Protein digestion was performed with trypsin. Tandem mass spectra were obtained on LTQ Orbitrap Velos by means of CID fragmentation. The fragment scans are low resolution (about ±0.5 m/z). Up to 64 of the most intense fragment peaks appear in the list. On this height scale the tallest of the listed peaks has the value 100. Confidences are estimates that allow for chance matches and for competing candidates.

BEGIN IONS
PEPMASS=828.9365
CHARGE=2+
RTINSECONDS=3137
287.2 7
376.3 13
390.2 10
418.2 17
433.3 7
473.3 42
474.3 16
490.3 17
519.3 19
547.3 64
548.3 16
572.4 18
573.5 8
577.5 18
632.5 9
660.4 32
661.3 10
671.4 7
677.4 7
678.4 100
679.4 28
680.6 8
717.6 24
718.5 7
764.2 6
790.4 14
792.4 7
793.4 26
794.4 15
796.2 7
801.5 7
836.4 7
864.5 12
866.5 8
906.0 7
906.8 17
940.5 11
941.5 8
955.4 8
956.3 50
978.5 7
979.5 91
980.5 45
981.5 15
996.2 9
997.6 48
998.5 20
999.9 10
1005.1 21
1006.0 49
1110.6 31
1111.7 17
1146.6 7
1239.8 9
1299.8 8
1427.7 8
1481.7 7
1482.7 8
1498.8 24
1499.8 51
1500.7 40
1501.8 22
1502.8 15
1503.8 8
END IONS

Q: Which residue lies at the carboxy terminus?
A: The residue is lysine (K).

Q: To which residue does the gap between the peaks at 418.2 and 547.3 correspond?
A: Peak-to-peak difference 129.1; matches glutamate (E), residue mass 129.0.

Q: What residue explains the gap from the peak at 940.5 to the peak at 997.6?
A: The separation is 57.1, consistent with glycine (G) at residue mass 57.0.

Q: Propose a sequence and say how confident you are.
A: [TMT6plex]-GMELGFDTSGGK[TMT6plex] (0.99)

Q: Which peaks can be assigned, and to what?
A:
mz,ion
287.2,b_1
376.3,y_1
390.2,a_2
418.2,b_2
433.3,y_2
473.3,y_3-NH3
474.3,y_3-NH3 isotope
490.3,y_3
519.3,a_3
547.3,b_3
548.3,b_3 isotope
577.5,y_4
660.4,b_4
661.3,b_4 isotope
678.4,y_5
679.4,y_5 isotope
717.6,b_5
718.5,b_5 isotope
793.4,y_6
794.4,y_6 isotope
836.4,a_6
864.5,b_6
940.5,y_7
941.5,y_7 isotope
979.5,b_7
980.5,b_7 isotope
997.6,y_8
998.5,y_8 isotope
1110.6,y_9
1111.7,y_9 isotope
1239.8,y_10

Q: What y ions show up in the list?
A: y1, y2, y3, y4, y5, y6, y7, y8, y9 and y10.

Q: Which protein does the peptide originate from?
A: Chalcone isomerase domain-containing protein (PCAL00307_LOCUS12289, A0A7S3ZXI6), residues 105 to 116.